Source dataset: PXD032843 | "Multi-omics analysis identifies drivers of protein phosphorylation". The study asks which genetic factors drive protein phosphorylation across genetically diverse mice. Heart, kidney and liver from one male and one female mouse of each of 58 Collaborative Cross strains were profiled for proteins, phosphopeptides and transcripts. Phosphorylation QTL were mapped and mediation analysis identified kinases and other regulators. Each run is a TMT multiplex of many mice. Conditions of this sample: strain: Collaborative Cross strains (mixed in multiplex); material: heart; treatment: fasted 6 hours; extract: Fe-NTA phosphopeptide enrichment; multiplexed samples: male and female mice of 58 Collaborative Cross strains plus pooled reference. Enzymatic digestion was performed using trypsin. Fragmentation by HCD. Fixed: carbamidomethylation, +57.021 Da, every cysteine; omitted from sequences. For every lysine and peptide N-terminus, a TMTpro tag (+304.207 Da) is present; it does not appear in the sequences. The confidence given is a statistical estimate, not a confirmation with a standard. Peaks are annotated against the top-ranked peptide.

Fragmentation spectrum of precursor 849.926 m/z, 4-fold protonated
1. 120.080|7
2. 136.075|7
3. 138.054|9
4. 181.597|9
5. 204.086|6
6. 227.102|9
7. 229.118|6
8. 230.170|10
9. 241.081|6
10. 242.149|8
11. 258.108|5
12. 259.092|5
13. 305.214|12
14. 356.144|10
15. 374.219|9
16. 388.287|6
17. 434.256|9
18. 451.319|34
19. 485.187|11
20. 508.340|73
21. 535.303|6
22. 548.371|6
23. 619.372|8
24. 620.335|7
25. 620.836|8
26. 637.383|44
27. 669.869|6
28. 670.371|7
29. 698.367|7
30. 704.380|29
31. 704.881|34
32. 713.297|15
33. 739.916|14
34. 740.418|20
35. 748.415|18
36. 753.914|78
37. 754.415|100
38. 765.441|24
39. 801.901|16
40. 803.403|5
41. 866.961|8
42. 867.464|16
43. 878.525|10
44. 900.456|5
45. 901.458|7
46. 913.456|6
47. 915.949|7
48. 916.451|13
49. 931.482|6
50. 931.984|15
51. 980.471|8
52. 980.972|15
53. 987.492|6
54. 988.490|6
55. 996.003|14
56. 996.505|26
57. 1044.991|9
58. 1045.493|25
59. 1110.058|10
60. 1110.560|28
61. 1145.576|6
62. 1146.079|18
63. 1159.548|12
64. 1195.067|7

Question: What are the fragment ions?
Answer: 136.075 Y immonium, 227.102 internal PE, 229.118 internal LD, 241.081 internal EE-H2O, 242.149 internal QL, 258.108 internal QE, 259.092 internal EE, 305.214 whole tag, 356.144 internal PEE, 374.219 y(4)-H2O^2, 434.256 b(1), 451.319 y(1), 485.187 internal PEEE, 508.340 y(2), 535.303 b(2), 619.372 y(3)-H2O, 620.335 b(8)^2, 620.836 b(8)^2 M+1, 637.383 y(3), 669.869 b(9)^2, 670.371 a(3), 698.367 b(3), 704.380 b(10)-H3PO4^2, 704.881 b(10)-H3PO4^2 M+1, 713.297 internal PEEELD, 748.415 y(4)-NH3, 753.914 b(11)-H3PO4^2, 754.415 b(11)-H3PO4^2 M+1, 765.441 y(4), 866.961 b(13)-H3PO4^2, 867.464 b(13)-H3PO4^2 M+1, 878.525 y(5), 913.456 b(5), 915.949 b(13)^2, 916.451 b(13)^2 M+1, 931.482 b(14)-H3PO4^2, 980.471 b(14)^2, 980.972 b(14)^2 M+1, 988.490 y(23)^3, 996.003 b(15)-H3PO4^2, 996.505 b(15)-H3PO4^2 M+1, 1044.991 b(15)^2, 1110.058 b(17)-H3PO4^2, 1145.576 b(18)-H3PO4^2

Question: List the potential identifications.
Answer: {"ETYSQLGRVS[Phospho]VPEEELDAMLQEGK": "high, 98%"}

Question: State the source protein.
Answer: Myosin regulatory light chain 2, atrial isoform (Myl7, Q9QVP4), residues 59 to 82.

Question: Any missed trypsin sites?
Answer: n = 1; after R8.

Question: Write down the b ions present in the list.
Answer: b1, b2, b3, b5, b8, b9, b13, b14 and b15.